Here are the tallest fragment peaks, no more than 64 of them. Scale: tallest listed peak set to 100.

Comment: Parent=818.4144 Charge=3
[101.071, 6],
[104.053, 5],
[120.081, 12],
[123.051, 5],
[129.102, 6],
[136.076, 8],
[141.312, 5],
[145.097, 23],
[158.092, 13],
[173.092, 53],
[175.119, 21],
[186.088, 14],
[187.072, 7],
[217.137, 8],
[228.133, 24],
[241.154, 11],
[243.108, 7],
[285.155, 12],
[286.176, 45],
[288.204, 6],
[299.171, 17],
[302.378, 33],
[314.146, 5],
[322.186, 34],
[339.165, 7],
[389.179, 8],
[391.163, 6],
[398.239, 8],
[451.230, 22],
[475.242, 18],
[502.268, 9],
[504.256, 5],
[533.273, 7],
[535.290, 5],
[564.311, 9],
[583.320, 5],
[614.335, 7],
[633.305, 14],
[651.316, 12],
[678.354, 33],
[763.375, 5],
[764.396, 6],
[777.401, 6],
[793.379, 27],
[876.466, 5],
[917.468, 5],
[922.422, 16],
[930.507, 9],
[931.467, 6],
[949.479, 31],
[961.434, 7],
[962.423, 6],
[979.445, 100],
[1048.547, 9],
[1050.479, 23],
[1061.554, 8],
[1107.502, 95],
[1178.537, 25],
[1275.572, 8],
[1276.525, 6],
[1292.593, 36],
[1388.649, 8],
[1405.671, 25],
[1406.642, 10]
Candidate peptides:
* TAIMSFINAVLNAGAGEDNLEFR	90%
Theoretical neutral mass: 2452.2057 Da; Precursor mass error: +6.4 ppm; Bond coverage: 18 of 22; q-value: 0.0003; Stretches of unproven order: T1-A2, M4-F6, N8-A9
Identified fragments:
[101.071, 6] ?,
[104.053, 5] imm. M,
[120.081, 12] imm. F,
[123.051, 5] ?,
[129.102, 6] ?,
[136.076, 8] ?,
[141.312, 5] ?,
[145.097, 23] a2,
[158.092, 13] y1-NH3,
[173.092, 53] b2,
[175.119, 21] y1,
[186.088, 14] internal NA,
[187.072, 7] internal GE,
[217.137, 8] ?,
[228.133, 24] internal IN,
[241.154, 11] ?,
[243.108, 7] internal NAG,
[285.155, 12] internal NAV,
[286.176, 45] b3,
[288.204, 6] ?,
[299.171, 17] internal INA,
[302.378, 33] ?,
[314.146, 5] internal NAGA,
[322.186, 34] y2,
[339.165, 7] ?,
[389.179, 8] ?,
[391.163, 6] ?,
[398.239, 8] internal INAV,
[451.230, 22] y3,
[475.242, 18] ?,
[502.268, 9] ?,
[504.256, 5] ?,
[533.273, 7] ?,
[535.290, 5] ?,
[564.311, 9] y4,
[583.320, 5] ?,
[614.335, 7] ?,
[633.305, 14] b6-H2O,
[651.316, 12] b6,
[678.354, 33] y5,
[763.375, 5] ?,
[764.396, 6] b7,
[777.401, 6] ?,
[793.379, 27] y6,
[876.466, 5] ?,
[917.468, 5] ?,
[922.422, 16] y7,
[930.507, 9] ?,
[931.467, 6] b9-H2O,
[949.479, 31] b9,
[961.434, 7] y8-H2O,
[962.423, 6] y8-NH3,
[979.445, 100] y8,
[1048.547, 9] b10,
[1050.479, 23] y9,
[1061.554, 8] ?,
[1107.502, 95] y10,
[1178.537, 25] y11,
[1275.572, 8] y12-NH3,
[1276.525, 6] ?,
[1292.593, 36] y12,
[1388.649, 8] y13-NH3,
[1405.671, 25] y13,
[1406.642, 10] ?

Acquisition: Organisms in this study: Mus musculus and Rattus norvegicus. Experimental condition: material: brain membrane fraction; treatment: none (input membranes); method: Q Exactive HF-X, HCD top25. The digest was prepared with trypsin. The technique used to fragment the peptides was HCD.